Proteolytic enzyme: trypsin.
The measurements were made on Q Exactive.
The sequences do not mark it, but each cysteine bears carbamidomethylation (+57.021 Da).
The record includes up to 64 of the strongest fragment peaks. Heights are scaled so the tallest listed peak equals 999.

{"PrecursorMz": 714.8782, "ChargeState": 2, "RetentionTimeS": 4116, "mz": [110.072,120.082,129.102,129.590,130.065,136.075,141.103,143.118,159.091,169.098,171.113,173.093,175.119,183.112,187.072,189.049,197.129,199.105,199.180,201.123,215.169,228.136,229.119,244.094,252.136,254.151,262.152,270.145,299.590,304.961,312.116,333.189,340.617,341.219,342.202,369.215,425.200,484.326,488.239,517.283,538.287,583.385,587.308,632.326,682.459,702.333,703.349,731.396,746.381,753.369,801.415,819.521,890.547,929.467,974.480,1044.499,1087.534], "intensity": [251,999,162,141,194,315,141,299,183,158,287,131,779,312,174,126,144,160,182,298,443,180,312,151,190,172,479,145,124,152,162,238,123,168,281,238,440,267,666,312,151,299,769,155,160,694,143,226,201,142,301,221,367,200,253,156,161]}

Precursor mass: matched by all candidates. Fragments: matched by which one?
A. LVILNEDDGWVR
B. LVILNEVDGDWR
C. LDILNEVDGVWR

Answer: C

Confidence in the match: 99%
Fragment ions: 159.091 -> imm(W) | 175.119 -> y1 | 201.123 -> a2 | 229.119 -> b2 | 342.202 -> b3 | 517.283 -> y4 | 632.326 -> y5 | 731.396 -> y6 | 974.480 -> y8 | 1087.534 -> y9